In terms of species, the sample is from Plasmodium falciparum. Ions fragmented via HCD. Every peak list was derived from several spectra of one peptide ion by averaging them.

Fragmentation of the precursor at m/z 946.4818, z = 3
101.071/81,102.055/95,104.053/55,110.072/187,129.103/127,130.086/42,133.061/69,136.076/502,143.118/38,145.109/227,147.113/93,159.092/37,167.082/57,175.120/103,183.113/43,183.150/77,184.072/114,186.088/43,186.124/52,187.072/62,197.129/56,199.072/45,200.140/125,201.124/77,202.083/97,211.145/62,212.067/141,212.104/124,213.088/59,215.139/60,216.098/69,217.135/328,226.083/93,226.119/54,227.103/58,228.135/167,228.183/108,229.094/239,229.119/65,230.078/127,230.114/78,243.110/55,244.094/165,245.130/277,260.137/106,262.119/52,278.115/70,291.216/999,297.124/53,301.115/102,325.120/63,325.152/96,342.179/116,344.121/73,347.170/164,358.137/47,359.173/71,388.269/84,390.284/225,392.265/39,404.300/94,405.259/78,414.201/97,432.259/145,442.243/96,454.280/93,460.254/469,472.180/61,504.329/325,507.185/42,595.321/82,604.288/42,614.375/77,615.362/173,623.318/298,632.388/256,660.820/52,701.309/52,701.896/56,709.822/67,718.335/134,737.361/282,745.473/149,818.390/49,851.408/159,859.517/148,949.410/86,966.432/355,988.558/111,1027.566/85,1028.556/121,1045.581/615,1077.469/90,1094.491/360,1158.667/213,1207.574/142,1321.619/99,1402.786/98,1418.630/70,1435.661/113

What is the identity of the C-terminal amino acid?
Lysine, K.

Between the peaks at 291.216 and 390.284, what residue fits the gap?
Here the gap is 99.068, a match for valine (V) with its residue mass of 99.068.

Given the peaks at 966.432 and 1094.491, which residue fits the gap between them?
A gap of 128.059 fits glutamine (Q), residue mass 128.059.

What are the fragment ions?
291.216 [y1 +K[iTRAQ4plex]], 390.284 [y2 +V], 504.329 [y3 +N], 632.388 [y4 +Q], 745.473 [y5 +I], 859.517 [y6 +N], 988.558 [y7 +E], 1045.581 [y8 +G], 1158.667 [y9 +I], 1402.786 [y11 +PF], 701.896 [y11^2], 260.137 [b1 +[iTRAQ4plex]-D], 347.170 [b2 +S], 460.254 [b3 +I], 623.318 [b4 +Y], 737.361 [b5 +N], 851.408 [b6 +N], 966.432 [b7 +D], 1094.491 [b8 +Q], 1207.574 [b9 +L], 1321.619 [b10 +N], 1435.661 [b11 +N], 614.375 [y4-H2O], 615.362 [y4-NH3], 1027.566 [y8-H2O], 1028.556 [y8-NH3], 442.243 [b3-H2O], 949.410 [b7-NH3], 1077.469 [b8-NH3], 1418.630 [b11-NH3], 432.259 [a3], 595.321 [a4], 183.113 [internal SI-H2O], 187.072 [internal GE], 200.140 [internal LN-CO], 201.124 [internal SI], 202.083 [internal ND-CO], 212.104 [internal NP], 216.098 [internal DQ-CO], 217.135 [internal PF-CO], 228.135 [internal LN], 229.094 [internal NN], 230.078 [internal ND], 243.110 [internal QN], 244.094 [internal DQ], 245.130 [internal PF], 278.115 [internal YN], 301.115 [internal GEN], 342.179 [internal LNN], 344.121 [internal NND], 358.137 [internal NDQ], 359.173 [internal NPF], 414.201 [internal IGEN], 472.180 [internal NNDQ], 507.185 [internal YNND], 101.071 [imm Q], 102.055 [imm E], 136.076 [imm Y], 145.109 [whole tag]

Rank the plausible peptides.
[iTRAQ4plex]-DSIYNNDQLNNPFIGENIQNVK[iTRAQ4plex] (99%)

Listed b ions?
b1, b2, b3, b4, b5, b6, b7, b8, b9, b10 and b11.

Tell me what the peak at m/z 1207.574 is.
The ion b9 gives the peak at m/z 1207.574; it corresponds to the first 9 residues (DSIYNNDQL), charge 1+.